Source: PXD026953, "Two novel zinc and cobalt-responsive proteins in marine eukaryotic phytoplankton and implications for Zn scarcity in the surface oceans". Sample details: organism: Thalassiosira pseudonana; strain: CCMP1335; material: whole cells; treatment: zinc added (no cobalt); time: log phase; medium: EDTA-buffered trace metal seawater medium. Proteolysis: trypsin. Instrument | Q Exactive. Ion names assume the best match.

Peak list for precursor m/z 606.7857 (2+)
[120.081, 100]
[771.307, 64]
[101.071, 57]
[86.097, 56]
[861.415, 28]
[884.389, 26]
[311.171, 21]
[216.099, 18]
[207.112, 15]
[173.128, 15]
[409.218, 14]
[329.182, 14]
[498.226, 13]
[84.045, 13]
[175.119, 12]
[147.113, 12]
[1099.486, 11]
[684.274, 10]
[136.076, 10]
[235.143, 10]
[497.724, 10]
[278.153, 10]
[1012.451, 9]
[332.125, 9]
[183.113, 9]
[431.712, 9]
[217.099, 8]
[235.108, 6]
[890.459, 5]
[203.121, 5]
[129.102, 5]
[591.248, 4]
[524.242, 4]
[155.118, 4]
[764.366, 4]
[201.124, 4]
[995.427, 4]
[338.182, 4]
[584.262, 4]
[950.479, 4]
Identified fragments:
84.045 imm. Q-NH3
86.097 imm. L/I
101.071 imm. Q
136.076 imm. Y
173.128 a2+
175.119 y1+
183.113 b2-H2O+
201.124 b2+
207.112 internal-AY-CO
216.099 internal-SQ
235.108 internal-AY
311.171 b3-H2O+
329.182 b3+
338.182 y2+
409.218 y3+
497.724 y8-H2O++
524.242 y4+
684.274 y5+
771.307 y6+
884.389 y7+
995.427 y8-NH3+
1012.451 y8+
1099.486 y9+
Leading candidate: LSQISC[+57.0215]DAYR
Confidence: 0.99
Modifications: carbamidomethylation on C6
Monoisotopic mass: 1211.5605 Da
Matched intensity: 64%
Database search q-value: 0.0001
Measured neutral mass: 1211.557 Da